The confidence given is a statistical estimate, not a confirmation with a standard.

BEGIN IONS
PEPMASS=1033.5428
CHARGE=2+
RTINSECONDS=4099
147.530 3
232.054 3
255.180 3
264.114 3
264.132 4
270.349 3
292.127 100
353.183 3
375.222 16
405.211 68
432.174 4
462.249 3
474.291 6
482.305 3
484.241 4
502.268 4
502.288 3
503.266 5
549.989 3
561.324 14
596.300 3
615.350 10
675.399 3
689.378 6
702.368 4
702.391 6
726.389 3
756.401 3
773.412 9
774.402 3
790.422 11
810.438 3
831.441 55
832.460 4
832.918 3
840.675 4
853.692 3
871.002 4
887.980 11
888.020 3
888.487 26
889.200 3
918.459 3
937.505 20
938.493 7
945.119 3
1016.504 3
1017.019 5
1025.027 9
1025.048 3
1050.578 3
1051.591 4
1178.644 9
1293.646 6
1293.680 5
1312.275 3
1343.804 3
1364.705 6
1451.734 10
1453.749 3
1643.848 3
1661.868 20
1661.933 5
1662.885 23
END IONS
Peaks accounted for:
m/z 264.132: a(2)
m/z 292.127: b(2)
m/z 375.222: y(3)
m/z 405.211: b(3)
m/z 474.291: y(4)
m/z 484.241: internal-PLSAD
m/z 502.268: b(4)
m/z 561.324: y(5)
m/z 615.350: b(5)
m/z 689.378: y(6)
m/z 702.391: b(6)
m/z 756.401: b(7)-NH3
m/z 773.412: b(7)
m/z 774.402: y(14)-NH3²⁺
m/z 790.422: y(7)
m/z 831.441: y(15)²⁺
m/z 887.980: y(16)²⁺
m/z 937.505: y(8)
m/z 1016.504: b(9)
m/z 1025.027: prec-NH3²⁺
m/z 1050.578: y(9)
m/z 1178.644: y(10)
m/z 1293.680: y(11)
m/z 1364.705: y(12)
m/z 1451.734: y(13)
m/z 1643.848: y(15)-H2O
m/z 1661.868: y(15)
m/z 1662.885: y(15) M+1
Top hit: YQIPLSADQLFTQSVLDK [high]
Elemental formula: C94H148N22O30
Error: -1.0 ppm
Matched intensity: 75%
Measured neutral mass: 2065.071 Da
Residues the ladder does not order: Y1-Q2, L16-K18

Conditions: Source species: Homo sapiens. Proteins were subjected to digestion with trypsin.